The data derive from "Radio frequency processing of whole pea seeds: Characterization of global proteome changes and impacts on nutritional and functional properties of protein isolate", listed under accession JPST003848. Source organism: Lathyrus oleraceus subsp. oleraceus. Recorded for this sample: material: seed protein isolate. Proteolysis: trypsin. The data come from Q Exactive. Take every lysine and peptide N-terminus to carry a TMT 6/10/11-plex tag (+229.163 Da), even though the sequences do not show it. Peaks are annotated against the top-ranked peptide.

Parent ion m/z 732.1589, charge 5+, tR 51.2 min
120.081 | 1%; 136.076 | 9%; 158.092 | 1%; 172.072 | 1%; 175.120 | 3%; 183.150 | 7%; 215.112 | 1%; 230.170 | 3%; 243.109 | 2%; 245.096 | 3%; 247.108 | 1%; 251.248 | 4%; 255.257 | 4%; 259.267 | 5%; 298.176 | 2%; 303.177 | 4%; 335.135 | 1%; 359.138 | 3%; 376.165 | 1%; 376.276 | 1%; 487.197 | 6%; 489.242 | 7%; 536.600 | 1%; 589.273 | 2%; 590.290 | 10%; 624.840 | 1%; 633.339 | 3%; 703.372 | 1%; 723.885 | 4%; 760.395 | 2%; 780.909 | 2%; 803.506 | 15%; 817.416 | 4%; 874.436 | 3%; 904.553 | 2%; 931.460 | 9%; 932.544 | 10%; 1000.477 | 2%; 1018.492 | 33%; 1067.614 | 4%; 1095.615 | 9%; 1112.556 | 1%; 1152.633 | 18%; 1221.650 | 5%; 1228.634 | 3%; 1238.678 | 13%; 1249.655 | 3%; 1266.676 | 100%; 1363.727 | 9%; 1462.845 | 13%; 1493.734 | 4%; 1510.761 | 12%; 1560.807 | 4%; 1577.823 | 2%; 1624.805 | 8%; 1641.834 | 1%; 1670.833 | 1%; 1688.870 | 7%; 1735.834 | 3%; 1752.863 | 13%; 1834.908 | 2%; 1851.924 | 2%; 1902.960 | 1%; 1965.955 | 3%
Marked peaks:
175.120 → y1
303.177 → y3
489.242 → y5
590.290 → y6
703.372 → y7
760.395 → y8
817.416 → y9
874.436 → y10
931.460 → y11
1018.492 → y12
1228.634 → y14
803.506 → b3
932.544 → b4
1095.615 → b5
1152.633 → b6
1266.676 → b7
1363.727 → b8
1510.761 → b9
1624.805 → b10
1752.863 → b11
1851.924 → b12
158.092 → y1-17
215.112 → y2-17
1000.477 → y12-18
1249.655 → b7-17
624.840 → b7-18^2+
1493.734 → b9-17
1560.807 → b10-64
1688.870 → b11-64
1735.834 → b11-17
1834.908 → b12-17
1902.960 → b13-64
904.553 → a4
1067.614 → a5
1238.678 → a7
172.072 → internal-GN
243.109 → internal-NQ
245.096 → internal-PM(ox)
298.176 → internal-PIS
335.135 → internal-YGN
359.138 → internal-NPM(ox)
487.197 → internal-PM(ox)NQ
136.076 → imm Y
230.170 → tag ion
Plausible peptides:
* KTDEYGNPM(ox)NQVDQYGNPISGGGGLTGEAGR (99%)
Calculated monoisotopic mass: 3655.7578 Da
Share of listed intensity explained: 85%
Bonds covered: 21 of 30
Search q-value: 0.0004
Source protein: Dehydrin DHN2 (DHN2, P28640)
Position in protein: 14-44
Measured neutral mass: 3655.758 Da